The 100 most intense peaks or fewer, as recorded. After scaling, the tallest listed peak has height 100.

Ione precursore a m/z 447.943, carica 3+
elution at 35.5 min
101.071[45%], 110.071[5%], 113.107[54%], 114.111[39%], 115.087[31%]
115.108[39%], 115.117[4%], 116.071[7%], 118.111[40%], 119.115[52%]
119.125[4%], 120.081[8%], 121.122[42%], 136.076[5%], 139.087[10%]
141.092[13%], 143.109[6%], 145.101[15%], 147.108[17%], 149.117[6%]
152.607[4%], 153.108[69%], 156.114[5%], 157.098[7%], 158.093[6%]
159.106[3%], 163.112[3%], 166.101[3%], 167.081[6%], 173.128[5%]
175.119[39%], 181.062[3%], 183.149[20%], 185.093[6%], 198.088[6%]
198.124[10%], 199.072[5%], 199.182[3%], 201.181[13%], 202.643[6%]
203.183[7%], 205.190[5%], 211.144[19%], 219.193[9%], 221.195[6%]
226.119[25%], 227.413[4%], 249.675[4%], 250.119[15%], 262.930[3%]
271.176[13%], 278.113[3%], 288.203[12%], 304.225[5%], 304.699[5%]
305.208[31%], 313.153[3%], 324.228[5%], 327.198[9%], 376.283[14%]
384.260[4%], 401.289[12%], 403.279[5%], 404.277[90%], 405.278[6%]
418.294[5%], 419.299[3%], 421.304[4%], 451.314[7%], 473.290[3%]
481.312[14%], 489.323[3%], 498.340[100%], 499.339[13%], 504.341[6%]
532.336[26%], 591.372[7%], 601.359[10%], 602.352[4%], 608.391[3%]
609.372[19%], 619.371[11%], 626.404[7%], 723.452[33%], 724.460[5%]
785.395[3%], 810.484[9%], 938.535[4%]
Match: (+304.21)-VQSPQPLLR [0.99]
Modified residues: an iTRAQ 8-plex tag on the N-terminus | Elemental formula: C53[13C]7H104N17[15N]O16 | Calculated monoisotopic mass: 1340.8083 Da | Cleavages seen: 8 of 8 | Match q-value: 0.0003 | Stretches of unproven order: none
Marked peaks:
| m/z | ion |
|---|---|
| 101.071 | imm. Q |
| 113.107 | tag reporter |
| 114.111 | tag reporter |
| 115.108 | tag reporter |
| 115.117 | tag reporter |
| 118.111 | tag reporter |
| 119.115 | tag reporter |
| 121.122 | tag reporter |
| 157.098 | int(SP-CO) |
| 158.093 | y1-NH3 |
| 167.081 | int(SP-H2O) |
| 175.119 | y1 |
| 183.149 | int(PL-CO) |
| 185.093 | int(SP) |
| 198.124 | int(PQ-CO) |
| 211.144 | int(PL) |
| 226.119 | int(PQ) |
| 249.675 | y4++ |
| 271.176 | y2-NH3 |
| 288.203 | y2 |
| 313.153 | int(QSP) |
| 324.228 | int(PLL) |
| 376.283 | a1 |
| 384.260 | y3-NH3 |
| 401.289 | y3 |
| 404.277 | b1 |
| 405.278 | b1 isotope |
| 481.312 | y4-NH3 |
| 498.340 | y4 |
| 499.339 | y4 isotope |
| 504.341 | a2 |
| 532.336 | b2 |
| 591.372 | a3 |
| 601.359 | b3-H2O |
| 602.352 | b3-NH3 |
| 609.372 | y5-NH3 |
| 619.371 | b3 |
| 626.404 | y5 |
| 723.452 | y6 |
| 724.460 | y6 isotope |
| 810.484 | y7 |
| 938.535 | y8 |

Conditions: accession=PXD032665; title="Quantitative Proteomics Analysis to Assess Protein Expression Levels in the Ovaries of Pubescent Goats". Sample source (organism): Capra hircus. Sample conditions: strain: Anhui white goat; material: ovary; itraq mix: prepubertal and pubertal ovaries. Enzymatic digestion was performed using trypsin. Acquisition instrument: Q Exactive HF.